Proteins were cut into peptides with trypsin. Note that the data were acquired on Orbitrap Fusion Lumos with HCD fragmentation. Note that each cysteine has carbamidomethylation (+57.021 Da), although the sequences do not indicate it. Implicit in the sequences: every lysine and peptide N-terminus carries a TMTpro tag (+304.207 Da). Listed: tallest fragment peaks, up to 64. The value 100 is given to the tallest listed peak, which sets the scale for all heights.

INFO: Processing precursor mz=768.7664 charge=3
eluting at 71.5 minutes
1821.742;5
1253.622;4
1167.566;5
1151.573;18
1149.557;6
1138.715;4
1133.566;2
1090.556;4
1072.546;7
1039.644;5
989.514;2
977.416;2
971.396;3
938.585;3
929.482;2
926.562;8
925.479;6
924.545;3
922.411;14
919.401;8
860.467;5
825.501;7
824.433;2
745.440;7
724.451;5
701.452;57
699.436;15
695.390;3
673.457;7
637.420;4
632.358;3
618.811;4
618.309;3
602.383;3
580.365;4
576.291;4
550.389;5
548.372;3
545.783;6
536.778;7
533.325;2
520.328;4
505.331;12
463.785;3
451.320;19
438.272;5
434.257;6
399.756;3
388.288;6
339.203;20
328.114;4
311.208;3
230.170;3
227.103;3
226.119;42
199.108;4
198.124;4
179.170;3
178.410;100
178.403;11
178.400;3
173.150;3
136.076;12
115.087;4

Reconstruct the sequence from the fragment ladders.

Precursor m/z = 768.7664, charge = 3+, neutral mass = 2303.277 Da.

y series | from C-terminus | start H2O + H+ (19.018):
y1 451.320: +432.302 = K(+304.21)
y2 550.389: +99.069 = V
y3 637.420: +87.031 = S
y4 724.451: +87.031 = S
y5 825.501: +101.050 = T
y6 938.585: +113.084 = L/I
From the final y ion to the whole peptide (MH+): 1365.70 = unidentified residues

Reading the b ions from the N-terminus, with a proton (1.007) as the start:
b1 434.257: +433.250 = E with the terminal +304.21
b3 632.358: +198.101 = perhaps P + T (order unknown)
b4 745.440: +113.082 = L/I
b5 860.467: +115.027 = D
b6 989.514: +129.047 = E
b7 1090.556: +101.042 = T
b8 1253.622: +163.066 = Y

Joining the ladders at b 1253.622 and y 938.585: 113.08 = L/I

What the steps support is E<gap 198.101>LDETYLLTSSVK; they leave the rest open. L is written for L/I.

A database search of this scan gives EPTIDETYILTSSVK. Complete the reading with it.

Gap 198.101 -> PT (198.100)
The whole peptide comes to 2303.276 Da, against 2303.277 measured.

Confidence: secure
Interpreted peaks: 451.32 y1+; 550.39 y2+; 637.42 y3+; 724.45 y4+; 825.50 y5+; 938.59 y6+; 434.26 b1+; 632.36 b3+; 745.44 b4+; 860.47 b5+; 989.51 b6+; 1090.56 b7+; 1253.62 b8+; 1072.55 b7-H2O+; 136.08 imm Y